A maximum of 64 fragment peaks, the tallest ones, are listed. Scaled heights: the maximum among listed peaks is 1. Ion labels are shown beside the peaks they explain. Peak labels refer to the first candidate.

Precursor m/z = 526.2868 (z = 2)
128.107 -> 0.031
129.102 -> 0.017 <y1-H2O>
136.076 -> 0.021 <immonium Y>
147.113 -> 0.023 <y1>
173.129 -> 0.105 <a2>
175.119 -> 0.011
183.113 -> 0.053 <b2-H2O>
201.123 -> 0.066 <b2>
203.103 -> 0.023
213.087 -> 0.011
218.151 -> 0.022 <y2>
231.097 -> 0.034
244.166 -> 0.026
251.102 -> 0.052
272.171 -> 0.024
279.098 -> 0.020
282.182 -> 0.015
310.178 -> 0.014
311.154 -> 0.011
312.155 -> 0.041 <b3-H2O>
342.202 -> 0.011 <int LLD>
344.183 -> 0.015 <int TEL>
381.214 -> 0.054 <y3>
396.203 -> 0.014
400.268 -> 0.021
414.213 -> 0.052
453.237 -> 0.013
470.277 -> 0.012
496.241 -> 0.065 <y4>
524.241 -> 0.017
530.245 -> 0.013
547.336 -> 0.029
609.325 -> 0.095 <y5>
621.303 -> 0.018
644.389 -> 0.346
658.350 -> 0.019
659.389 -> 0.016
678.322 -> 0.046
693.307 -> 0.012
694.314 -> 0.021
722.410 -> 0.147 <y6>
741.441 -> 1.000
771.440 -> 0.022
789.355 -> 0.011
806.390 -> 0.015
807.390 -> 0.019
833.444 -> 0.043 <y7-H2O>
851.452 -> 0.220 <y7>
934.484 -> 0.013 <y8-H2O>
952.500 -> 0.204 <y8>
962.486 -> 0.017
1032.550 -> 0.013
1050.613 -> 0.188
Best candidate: VTELLDYAK [high, 99%]
Mods: none
Formula: C48H78N10O16
Error: -0.6 ppm
Backbone bonds with an ion: 8 of 8
Precursor neutral mass: 1050.559 Da
Order taken from the database: none

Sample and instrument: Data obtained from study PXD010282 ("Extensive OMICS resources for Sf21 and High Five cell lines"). Species in the dataset: Spodoptera frugiperda and Trichoplusia ni. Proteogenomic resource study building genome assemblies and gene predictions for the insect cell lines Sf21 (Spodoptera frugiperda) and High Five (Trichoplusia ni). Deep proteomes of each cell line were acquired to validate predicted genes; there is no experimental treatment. Recorded for this sample: strain: High Five; material: cells; extract: tryptic peptides, high pH reversed-phase prefractionated; method: MaxQuant Andromeda peak list, HCD FTMS. The enzyme used for digestion was trypsin. Where isotope peaks gave a fragment's charge, it was converted to its singly charged m/z.